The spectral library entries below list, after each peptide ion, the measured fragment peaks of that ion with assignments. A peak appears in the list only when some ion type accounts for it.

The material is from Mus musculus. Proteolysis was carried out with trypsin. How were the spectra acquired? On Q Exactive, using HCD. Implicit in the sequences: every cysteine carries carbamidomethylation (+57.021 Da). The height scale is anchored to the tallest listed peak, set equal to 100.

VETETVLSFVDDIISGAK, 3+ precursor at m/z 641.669
  147.11  14 y1
  187.11  15 internal VD-CO
  201.12  39 a2
  207.11  20 internal SF-CO
  213.09  8 internal ET-H2O
  215.10  6 internal VD
  227.17  4 internal II
  229.12  19 b2
  231.10  6 internal ET
  235.11  6 internal SF
  275.17  7 y3
  312.16  6 b3-H2O
  314.13  12 internal TET-H2O
  330.13  12 internal VDD
  332.14  8 internal TET
  344.14  8 internal DDI
  362.20  34 y4
  431.21  4 internal TETV
  475.28  37 y5
  542.24  21 b5-H2O
  560.25  8 b5
  588.37  13 y6
  659.32  14 b6
  703.40  33 y7
  818.42  100 y8
  841.43  5 b8-H2O
  917.49  39 y9
  1064.56  6 y10
  1151.58  21 y11
Confidence: firm